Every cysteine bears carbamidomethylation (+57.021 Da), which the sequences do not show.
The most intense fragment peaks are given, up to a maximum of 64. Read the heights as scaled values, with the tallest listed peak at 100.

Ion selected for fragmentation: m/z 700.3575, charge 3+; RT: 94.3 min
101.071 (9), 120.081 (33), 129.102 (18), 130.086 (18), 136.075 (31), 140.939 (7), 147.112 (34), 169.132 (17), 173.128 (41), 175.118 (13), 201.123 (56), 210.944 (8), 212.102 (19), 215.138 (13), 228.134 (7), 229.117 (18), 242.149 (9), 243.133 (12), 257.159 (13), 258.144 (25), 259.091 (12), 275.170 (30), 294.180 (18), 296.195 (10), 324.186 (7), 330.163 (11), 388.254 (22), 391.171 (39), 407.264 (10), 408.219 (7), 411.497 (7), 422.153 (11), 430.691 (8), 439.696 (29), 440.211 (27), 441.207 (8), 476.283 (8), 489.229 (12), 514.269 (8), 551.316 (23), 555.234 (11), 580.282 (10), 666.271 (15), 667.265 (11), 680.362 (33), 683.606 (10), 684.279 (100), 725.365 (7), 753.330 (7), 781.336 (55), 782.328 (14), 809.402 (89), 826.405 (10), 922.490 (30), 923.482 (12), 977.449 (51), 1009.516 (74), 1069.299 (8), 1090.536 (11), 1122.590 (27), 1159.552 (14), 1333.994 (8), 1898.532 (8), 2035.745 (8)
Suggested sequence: NPDIDEPPVLSLEEYLQK
Match probability: 0.85
Competing matches: PNDIDEPPVLSLEEYLQK (prob. 0.15)
Modifications: none
Formula: C94H147N21O33
Theoretical neutral mass: 2098.0470 Da
Explained intensity: 74%
Cleavages seen: 14 of 17
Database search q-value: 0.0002
Neutral mass: 2098.051 Da
Residues the ladder does not order: N1-P2, D3-I4, P8-V9
Marked peaks, assuming the first: imm Q (101.071), y1-H2O (129.102), y1-NH3 (130.086), imm Y (136.075), y1 (147.112), LS-CO internal (173.128), LS internal (201.123), b2 (212.102), LE-CO internal (215.138), DI internal (229.117), LQ internal (242.149), LE internal (243.133), y2-H2O (257.159), y2-NH3 (258.144), EE internal (259.091), y2 (275.170), PPV internal (294.180), SLE internal (330.163), y3 (388.254), PPVL internal (407.264), EEY internal (422.153), b4 (440.211), y4 (551.316), b5 (555.234), b6-H2O (666.271), y5 (680.362), b6 (684.279), b7 (781.336), y6 (809.402), y7 (922.490), b9 (977.449), y8 (1009.516), b10 (1090.536), y9 (1122.590), b11-H2O (1159.552)

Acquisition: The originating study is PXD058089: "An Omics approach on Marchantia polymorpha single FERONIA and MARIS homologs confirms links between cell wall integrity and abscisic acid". Material from Marchantia polymorpha was analysed. The study compares Marchantia polymorpha knock-down mutants of the FERONIA homolog (Mpfer-1) and the MARIS homolog (Mpmri-1) with wild-type Tak-1 and Tak-2 by transcriptomics and proteomics. It asks how these cell wall integrity components regulate defense and abscisic acid responses. Peptides were produced with trypsin as the protease. Setup: Q Exactive Plus, HCD.